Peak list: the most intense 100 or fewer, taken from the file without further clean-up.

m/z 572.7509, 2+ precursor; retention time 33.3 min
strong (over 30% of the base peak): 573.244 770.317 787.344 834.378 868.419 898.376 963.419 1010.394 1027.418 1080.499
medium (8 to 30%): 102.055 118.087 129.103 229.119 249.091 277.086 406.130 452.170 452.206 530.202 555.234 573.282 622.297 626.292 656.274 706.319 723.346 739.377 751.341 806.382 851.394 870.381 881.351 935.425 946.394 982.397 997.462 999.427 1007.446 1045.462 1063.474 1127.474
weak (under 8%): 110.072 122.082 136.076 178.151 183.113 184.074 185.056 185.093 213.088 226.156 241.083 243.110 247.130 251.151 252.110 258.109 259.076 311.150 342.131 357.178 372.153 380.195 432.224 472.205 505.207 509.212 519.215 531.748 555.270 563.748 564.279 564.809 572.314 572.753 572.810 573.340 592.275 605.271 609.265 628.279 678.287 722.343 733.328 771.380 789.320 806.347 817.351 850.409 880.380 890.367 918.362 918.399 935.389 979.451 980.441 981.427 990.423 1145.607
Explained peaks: y1 = 118.087, y2 = 247.130, y5 = 626.292, y6 = 739.377, y7 = 868.419, y8 = 997.462, b2 = 277.086, b3 = 406.130, b4 = 519.215, b5 = 656.274, b6 = 770.317, b7 = 898.376, b8 = 1027.418, y2-H2O = 229.119, y3-H2O = 357.178, y4-NH3 = 472.205, y5-NH3 = 609.265, y6-NH3 = 722.343, y7-H2O = 850.409, y7-NH3 = 851.394, y8-H2O = 979.451, y8-NH3 = 980.441, b2-CH4SO = 213.088, b2-H2O = 259.076, b3-CH4SO = 342.131, b5-CH4SO = 592.275, b6-CH4SO = 706.319, b7-CH4SO = 834.378, b7-NH3 = 881.351, b8-CH4SO = 963.419, b8-NH3 = 1010.394, b8-H2O(2+) = 505.207, a2 = 249.091, a5 = 628.279, a7 = 870.381, a8 = 999.427, precursor-H2O(2+) = 563.748, precursor(2+) = 572.753, int(NQ) = 243.110, int(LH) = 251.151, int(HN) = 252.110, int(QE) = 258.109, int(NQE) = 372.153, int(ELH) = 380.195, int(HNQE) = 509.212, E immonium = 102.055, H immonium = 110.072
Peptide call: M(ox)EELHNQEV
Confidence: 0.99
Formula: C46H73N13O19S
Monoisotopic mass: 1143.4866 Da
Share of listed intensity explained: 59%
Bond coverage: 8 of 8
From protein: Non-POU domain-containing octamer-binding protein (NONO, Q15233)
Residues: 326-334
Protein's organism: Homo sapiens
Neutral mass: 1143.487 Da

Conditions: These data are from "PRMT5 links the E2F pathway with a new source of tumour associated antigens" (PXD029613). The sample derives from Homo sapiens. Experimental condition: strain: HCT116; material: colon cancer cells. No protease was used to prepare these peptides. MS/MS acquired on Orbitrap Fusion Lumos.